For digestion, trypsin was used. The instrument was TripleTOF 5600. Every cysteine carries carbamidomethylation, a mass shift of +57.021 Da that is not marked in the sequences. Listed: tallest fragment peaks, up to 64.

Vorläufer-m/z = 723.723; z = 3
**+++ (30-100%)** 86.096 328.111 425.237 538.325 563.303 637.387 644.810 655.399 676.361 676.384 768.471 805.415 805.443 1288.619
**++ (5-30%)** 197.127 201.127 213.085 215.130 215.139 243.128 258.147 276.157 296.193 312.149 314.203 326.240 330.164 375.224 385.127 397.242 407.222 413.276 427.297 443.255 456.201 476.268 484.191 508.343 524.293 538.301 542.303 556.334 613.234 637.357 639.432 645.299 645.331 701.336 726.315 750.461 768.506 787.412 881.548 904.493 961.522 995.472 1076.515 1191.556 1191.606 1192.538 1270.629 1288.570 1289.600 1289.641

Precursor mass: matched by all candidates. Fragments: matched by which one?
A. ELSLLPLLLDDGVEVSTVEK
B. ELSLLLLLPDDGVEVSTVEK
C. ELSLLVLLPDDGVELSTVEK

Choice C, ELSLLVLLPDDGVELSTVEK. Matched b and y ions by option: 7 for A, 7 for B and 16 for C.

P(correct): 99%
Fragment ions: 276.157 y2, 375.224 y3, 476.268 y4, 563.303 y5, 676.384 y6, 805.443 y7, 904.493 y8, 961.522 y9, 1191.556 y11, 1288.619 y12, 644.810 y12^2, 243.128 b2, 330.164 b3, 443.255 b4, 556.334 b5, 655.399 b6, 768.471 b7, 258.147 y2-H2O, 787.412 y7-H2O, 1270.629 y12-H2O, 312.149 b3-H2O, 425.237 b4-H2O, 538.325 b5-H2O, 637.387 b6-H2O, 750.461 b7-H2O, 215.139 a2, 213.085 internal-PD, 296.193 internal-LSL-H2O, 314.203 internal-LSL, 326.240 internal-LLV, 328.111 internal-PDD, 413.276 internal-SLLV, 86.096 immonium L/I